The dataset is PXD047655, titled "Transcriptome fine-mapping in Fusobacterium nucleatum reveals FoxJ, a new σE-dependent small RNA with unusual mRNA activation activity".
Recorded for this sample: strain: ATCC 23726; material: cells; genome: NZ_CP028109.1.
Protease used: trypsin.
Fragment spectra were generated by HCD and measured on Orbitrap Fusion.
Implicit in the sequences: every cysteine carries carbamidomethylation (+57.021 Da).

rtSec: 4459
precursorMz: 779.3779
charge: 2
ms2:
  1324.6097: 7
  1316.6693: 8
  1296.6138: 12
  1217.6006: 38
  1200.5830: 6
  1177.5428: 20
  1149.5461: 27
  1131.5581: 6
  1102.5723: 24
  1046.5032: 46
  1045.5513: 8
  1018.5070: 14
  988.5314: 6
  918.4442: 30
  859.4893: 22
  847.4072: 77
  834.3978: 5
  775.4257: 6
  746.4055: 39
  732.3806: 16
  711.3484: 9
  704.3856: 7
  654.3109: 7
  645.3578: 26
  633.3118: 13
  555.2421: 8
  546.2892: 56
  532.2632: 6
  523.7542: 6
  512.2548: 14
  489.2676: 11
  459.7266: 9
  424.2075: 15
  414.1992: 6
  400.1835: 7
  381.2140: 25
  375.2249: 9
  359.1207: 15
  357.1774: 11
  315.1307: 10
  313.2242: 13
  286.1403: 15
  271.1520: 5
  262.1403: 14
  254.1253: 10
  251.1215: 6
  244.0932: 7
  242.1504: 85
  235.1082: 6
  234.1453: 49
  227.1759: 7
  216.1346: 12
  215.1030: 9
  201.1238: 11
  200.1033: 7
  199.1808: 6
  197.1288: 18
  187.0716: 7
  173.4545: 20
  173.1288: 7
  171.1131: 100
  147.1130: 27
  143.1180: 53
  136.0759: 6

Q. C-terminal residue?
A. Lysine (K)

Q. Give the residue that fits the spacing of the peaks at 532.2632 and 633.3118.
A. The peaks are 101.0486 apart, matching threonine (T) with residue mass 101.0477.

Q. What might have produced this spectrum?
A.
#1 NRNFTVDAQMFSK, probability 0.99

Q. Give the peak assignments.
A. 847.4072 [b7], 234.1453 [y2], 1046.5032 [b9], 918.4442 [b8], 1149.5461 [a10], 147.1130 [y1], 381.2140 [y3], 1177.5428 [b10], 732.3806 [b6], 424.2075 [b7²⁺], 286.1403 [int VDA], 512.2548 [y4], 1018.5070 [a9], 633.3118 [b5], 1296.6138 [a11], 216.1346 [y2-H2O], 315.1307 [int DAQ], 254.1253 [b2-NH3], 711.3484 [y6], 459.7266 [b8²⁺], 1324.6097 [b11], 704.3856 [a6], 523.7542 [b9²⁺], 414.1992 [int VDAQ], 532.2632 [b4], 271.1520 [b2]

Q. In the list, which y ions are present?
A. y1, y2, y3, y4 and y6.

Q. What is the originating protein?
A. 4-phosphoerythronate dehydrogenase (pdxB, D5RE86), residues 132 to 144.